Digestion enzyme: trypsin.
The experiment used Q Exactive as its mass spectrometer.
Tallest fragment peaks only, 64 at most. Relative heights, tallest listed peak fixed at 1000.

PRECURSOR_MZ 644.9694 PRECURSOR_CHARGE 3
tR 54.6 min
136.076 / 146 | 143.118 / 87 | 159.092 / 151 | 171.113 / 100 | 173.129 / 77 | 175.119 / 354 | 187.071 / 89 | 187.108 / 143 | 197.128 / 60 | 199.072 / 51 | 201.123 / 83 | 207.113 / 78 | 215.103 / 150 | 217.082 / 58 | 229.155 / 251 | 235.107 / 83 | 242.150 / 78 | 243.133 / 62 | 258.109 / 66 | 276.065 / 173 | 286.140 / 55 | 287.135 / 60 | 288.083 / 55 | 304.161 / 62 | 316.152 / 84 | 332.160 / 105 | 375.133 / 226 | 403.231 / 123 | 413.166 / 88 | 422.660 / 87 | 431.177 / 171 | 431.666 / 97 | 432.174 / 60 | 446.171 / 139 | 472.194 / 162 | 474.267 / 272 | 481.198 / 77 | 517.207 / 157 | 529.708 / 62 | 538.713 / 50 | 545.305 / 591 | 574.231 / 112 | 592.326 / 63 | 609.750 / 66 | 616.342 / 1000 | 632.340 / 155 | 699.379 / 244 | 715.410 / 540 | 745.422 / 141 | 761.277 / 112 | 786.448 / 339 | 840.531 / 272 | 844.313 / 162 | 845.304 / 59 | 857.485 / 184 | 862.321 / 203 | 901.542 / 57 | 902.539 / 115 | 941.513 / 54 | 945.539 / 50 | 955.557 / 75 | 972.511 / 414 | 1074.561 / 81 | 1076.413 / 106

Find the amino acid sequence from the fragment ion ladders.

The precursor has m/z 644.9694 and charge 3+, which gives a neutral mass of 1931.886 Da.

y series read C-terminus first; origin at water plus a proton (19.018):
y1 175.119: +156.101 = R
y2 304.161: +129.042 = E
y3 403.231: +99.070 = V
y4 474.267: +71.036 = A
y5 545.305: +71.038 = A
y6 616.342: +71.037 = A
y7 715.410: +99.068 = V
y8 786.448: +71.038 = A
y9 857.485: +71.037 = A
y10 972.511: +115.026 = D
Between the last y ion and the whole peptide (MH+): 960.38 = a stretch that the mass alone does not identify

b ions: N-terminus first, starting mass one proton (1.007):
b2 276.065: +275.058 = a gap that could be C(+57.02) + D
b3 375.133: +99.068 = V
b4 446.171: +71.038 = A
b5 517.207: +71.036 = A
b7 761.277: +244.070 = a gap that could be D + E, or M(+15.99) + P
b8 862.321: +101.044 = T
b10 1076.413: +214.092 = a gap that could be D + V

b 862.321 plus y 972.511 differs from the neutral mass plus two protons by 99.07 = V

These steps get as far as [275.058 Da]VAA[244.070 Da]TVDAAVAAAVER, leaving the gaps open.

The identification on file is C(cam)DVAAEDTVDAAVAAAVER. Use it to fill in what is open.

275.058 Da is C(cam)D, whose residues add up to 275.058.
244.070 Da is ED, whose residues add up to 244.070.
Whole peptide: calculated 1931.889 Da, measured 1931.886.

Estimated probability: 99%
Explained peaks:
VA-28 internal: 143.118
VA internal: 171.113
TV-28 internal: 173.129
y1: 175.119
DA internal: 187.071
DV-28 internal: 187.108
DT-18 internal: 199.072
TV internal: 201.123
DV internal: 215.103
DT internal: 217.082
VAA internal: 242.150
DAA internal: 258.109
b2: 276.065
DVA internal: 286.140
y2-17: 287.135
y2: 304.161
DTV internal: 316.152
b3: 375.133
y3: 403.231
DTVD internal: 431.177
b4: 446.171
y4: 474.267
b5: 517.207
y5: 545.305
y6: 616.342
y7: 715.410
b7: 761.277
y8: 786.448
b8-18: 844.313
y9: 857.485
b8: 862.321
y10: 972.511
b10: 1076.413